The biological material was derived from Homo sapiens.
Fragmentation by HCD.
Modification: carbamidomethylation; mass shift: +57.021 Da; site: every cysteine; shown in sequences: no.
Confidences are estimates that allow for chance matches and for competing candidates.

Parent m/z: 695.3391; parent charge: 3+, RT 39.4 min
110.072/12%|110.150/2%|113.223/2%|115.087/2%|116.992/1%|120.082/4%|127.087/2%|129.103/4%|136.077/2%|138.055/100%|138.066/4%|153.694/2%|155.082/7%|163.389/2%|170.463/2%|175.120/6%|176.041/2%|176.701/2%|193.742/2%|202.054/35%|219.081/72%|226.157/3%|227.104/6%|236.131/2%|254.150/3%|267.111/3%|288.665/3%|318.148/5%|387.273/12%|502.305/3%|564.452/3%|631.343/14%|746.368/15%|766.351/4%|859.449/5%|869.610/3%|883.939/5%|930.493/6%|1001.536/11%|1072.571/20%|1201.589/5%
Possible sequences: {"AM(ox)VPETTHEAAAIDEDVLR": "99%"}
Mods: oxidation on M2; Chemical formula: C87H142N24O33S; Share of listed intensity explained: 53%; Source protein: RING-type E3 ubiquitin-protein ligase PPIL2 (PPIL2, Q13356); Protein positions: 254-272; Species: Homo sapiens; Precursor neutral mass: 2082.995 Da
Assigned peaks: 175.12: y1; 387.27: y3; 502.31: y4; 631.34: y5; 746.37: y6; 859.45: y7; 930.49: y8; 1001.54: y9; 1072.57: y10; 1201.59: y11; 883.94: y16²⁺; 219.08: b2; 318.15: b3; 155.08: b2-CH4SO; 254.15: b3-CH4SO; 227.10: int(PE); 267.11: int(HE); 110.07: imm H